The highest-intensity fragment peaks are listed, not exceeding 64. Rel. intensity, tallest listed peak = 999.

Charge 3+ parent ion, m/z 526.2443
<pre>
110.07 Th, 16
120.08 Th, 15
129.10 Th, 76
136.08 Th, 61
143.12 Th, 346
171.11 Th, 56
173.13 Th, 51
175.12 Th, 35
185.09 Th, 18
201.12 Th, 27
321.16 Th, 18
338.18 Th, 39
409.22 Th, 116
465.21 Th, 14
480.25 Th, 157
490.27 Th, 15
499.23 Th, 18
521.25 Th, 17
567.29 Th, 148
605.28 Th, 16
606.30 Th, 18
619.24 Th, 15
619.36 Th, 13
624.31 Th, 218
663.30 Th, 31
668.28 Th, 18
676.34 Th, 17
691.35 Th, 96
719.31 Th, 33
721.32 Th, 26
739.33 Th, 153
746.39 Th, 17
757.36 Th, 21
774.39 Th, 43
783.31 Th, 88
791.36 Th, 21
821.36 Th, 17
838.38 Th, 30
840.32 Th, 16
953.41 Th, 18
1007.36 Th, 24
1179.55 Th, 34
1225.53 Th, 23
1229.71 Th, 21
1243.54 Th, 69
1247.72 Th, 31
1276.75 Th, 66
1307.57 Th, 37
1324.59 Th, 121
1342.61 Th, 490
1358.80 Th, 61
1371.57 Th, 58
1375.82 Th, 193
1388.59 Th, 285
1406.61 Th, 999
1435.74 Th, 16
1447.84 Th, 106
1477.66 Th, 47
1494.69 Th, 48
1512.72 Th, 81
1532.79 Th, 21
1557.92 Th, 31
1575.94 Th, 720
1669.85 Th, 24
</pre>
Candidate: GIYRSNM(+15.99)DGSAAYR
Confidence in the match: 0.99
Modifications: oxidation on M7; Formula: C65H101N21O23S; Monoisotopic mass: 1575.7100 Da; Matched intensity: 61%; Bond coverage: 11 of 13; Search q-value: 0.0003; Protein match: Sortilin-related receptor (SORL1, A0AAA9TD06); Residues: 927-940; Protein's organism: Bos taurus; Observed mass: 1575.711 Da
Explained peaks:
<pre>
110.07 Th, 16 (?)
120.08 Th, 15 (?)
129.10 Th, 76 (?)
136.08 Th, 61 (immonium Y)
143.12 Th, 346 (a2)
171.11 Th, 56 (b2)
173.13 Th, 51 (?)
175.12 Th, 35 (y1)
185.09 Th, 18 (?)
201.12 Th, 27 (?)
321.16 Th, 18 (y2-NH3)
338.18 Th, 39 (y2)
409.22 Th, 116 (y3)
465.21 Th, 14 (?)
480.25 Th, 157 (y4)
490.27 Th, 15 (b4)
499.23 Th, 18 (?)
521.25 Th, 17 (internal-YRSN)
567.29 Th, 148 (y5)
605.28 Th, 16 (?)
606.30 Th, 18 (y6-H2O)
619.24 Th, 15 (?)
619.36 Th, 13 (?)
624.31 Th, 218 (y6)
663.30 Th, 31 (?)
668.28 Th, 18 (?)
676.34 Th, 17 (?)
691.35 Th, 96 (b6)
719.31 Th, 33 (?)
721.32 Th, 26 (y7-H2O)
739.33 Th, 153 (y7)
746.39 Th, 17 (?)
757.36 Th, 21 (?)
774.39 Th, 43 (b7-CH4SO)
783.31 Th, 88 (?)
791.36 Th, 21 (?)
821.36 Th, 17 (b7-NH3)
838.38 Th, 30 (b7)
840.32 Th, 16 (?)
953.41 Th, 18 (b8)
1007.36 Th, 24 (?)
1179.55 Th, 34 (y11-CH4SO)
1225.53 Th, 23 (y11-H2O)
1229.71 Th, 21 (?)
1243.54 Th, 69 (y11)
1247.72 Th, 31 (?)
1276.75 Th, 66 (?)
1307.57 Th, 37 (?)
1324.59 Th, 121 (?)
1342.61 Th, 490 (y12-CH4SO)
1358.80 Th, 61 (?)
1371.57 Th, 58 (?)
1375.82 Th, 193 (?)
1388.59 Th, 285 (y12-H2O)
1406.61 Th, 999 (y12)
1435.74 Th, 16 (?)
1447.84 Th, 106 (?)
1477.66 Th, 47 (?)
1494.69 Th, 48 (?)
1512.72 Th, 81 (?)
1532.79 Th, 21 (?)
1557.92 Th, 31 (?)
1575.94 Th, 720 (?)
1669.85 Th, 24 (?)
</pre>

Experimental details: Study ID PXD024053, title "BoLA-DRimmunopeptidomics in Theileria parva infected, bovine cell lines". organism=Bos taurus. These are peptides measured without any protease digest.